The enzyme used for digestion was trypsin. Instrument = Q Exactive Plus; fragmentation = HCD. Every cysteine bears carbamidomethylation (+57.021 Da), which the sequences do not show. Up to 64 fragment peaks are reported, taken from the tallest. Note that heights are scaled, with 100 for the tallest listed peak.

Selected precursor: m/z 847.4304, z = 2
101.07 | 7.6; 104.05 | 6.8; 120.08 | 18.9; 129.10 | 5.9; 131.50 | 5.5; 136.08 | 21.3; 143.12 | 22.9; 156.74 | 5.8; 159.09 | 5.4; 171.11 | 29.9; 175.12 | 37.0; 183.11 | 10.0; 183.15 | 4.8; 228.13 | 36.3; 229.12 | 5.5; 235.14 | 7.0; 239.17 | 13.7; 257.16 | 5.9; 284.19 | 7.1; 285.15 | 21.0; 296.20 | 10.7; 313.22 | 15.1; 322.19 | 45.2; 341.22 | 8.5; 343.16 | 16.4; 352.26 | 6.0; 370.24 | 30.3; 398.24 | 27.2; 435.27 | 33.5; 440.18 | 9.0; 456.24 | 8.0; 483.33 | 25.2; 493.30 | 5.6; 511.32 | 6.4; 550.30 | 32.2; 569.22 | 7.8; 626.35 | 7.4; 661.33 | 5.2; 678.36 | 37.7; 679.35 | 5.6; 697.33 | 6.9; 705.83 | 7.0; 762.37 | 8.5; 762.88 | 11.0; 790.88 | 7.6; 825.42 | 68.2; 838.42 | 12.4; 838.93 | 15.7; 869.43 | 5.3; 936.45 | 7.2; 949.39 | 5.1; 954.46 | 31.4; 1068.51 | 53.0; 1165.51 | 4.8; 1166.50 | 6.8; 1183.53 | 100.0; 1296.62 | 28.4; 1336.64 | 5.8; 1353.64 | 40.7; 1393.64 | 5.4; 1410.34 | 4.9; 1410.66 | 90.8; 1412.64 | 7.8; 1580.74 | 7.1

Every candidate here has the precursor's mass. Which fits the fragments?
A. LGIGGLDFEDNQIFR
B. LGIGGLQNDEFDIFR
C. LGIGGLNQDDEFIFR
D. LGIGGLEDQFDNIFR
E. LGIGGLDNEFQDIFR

LGIGGLDNEFQDIFR, labeled E.

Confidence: secure, 99%
Ion assignments:
mz,ion
101.07,Q immonium
120.08,F immonium
143.12,a2
171.11,b2
175.12,y1
228.13,int GIG
229.12,int LD
284.19,b3
285.15,int GIGG
313.22,a4
322.19,y2
341.22,b4
343.16,int LDN
370.24,a5
398.24,b5
435.27,y3
483.33,a6
493.30,b6-H2O
511.32,b6
550.30,y4
626.35,b7
661.33,y5-NH3
678.36,y5
697.33,y12-NH3++
705.83,y12++
762.37,y13++
790.88,y14++
825.42,y6
838.42,precursor-H2O++
838.93,precursor-H2O++ iso1
869.43,b9
936.45,y7-H2O
954.46,y7
1068.51,y8
1166.50,y9-NH3
1183.53,y9
1296.62,y10
1353.64,y11
1393.64,y12-NH3
1410.66,y12